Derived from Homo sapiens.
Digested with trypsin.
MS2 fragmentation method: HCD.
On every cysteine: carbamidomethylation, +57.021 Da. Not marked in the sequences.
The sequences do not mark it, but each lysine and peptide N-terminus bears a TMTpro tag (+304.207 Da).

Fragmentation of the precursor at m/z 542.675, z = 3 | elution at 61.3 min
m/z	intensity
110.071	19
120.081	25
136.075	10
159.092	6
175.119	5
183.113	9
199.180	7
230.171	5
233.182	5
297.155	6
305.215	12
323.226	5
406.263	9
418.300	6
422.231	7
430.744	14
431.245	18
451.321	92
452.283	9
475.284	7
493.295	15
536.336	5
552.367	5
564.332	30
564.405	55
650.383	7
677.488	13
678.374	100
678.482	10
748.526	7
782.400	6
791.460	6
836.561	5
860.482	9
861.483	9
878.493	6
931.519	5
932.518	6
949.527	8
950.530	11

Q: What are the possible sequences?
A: TSANISALIK (prob. 99%)

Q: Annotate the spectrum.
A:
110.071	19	none
120.081	25	none
136.075	10	none
159.092	6	none
175.119	5	none
183.113	9	none
199.180	7	none
230.171	5	none
233.182	5	none
297.155	6	none
305.215	12	cleaved tag
323.226	5	none
406.263	9	b(1)+
418.300	6	none
422.231	7	none
430.744	14	none
431.245	18	none
451.321	92	y(1)+
452.283	9	none
475.284	7	b(2)-H2O+
493.295	15	b(2)+
536.336	5	a(3)+
552.367	5	none
564.332	30	b(3)+
564.405	55	y(2)+
650.383	7	a(4)+
677.488	13	y(3)+
678.374	100	b(4)+
678.482	10	none
748.526	7	y(4)+
782.400	6	none
791.460	6	b(5)+
836.561	5	none
860.482	9	b(6)-H2O+
861.483	9	b(6)-H2O+ iso1
878.493	6	b(6)+
931.519	5	b(7)-H2O+
932.518	6	none
949.527	8	b(7)+
950.530	11	none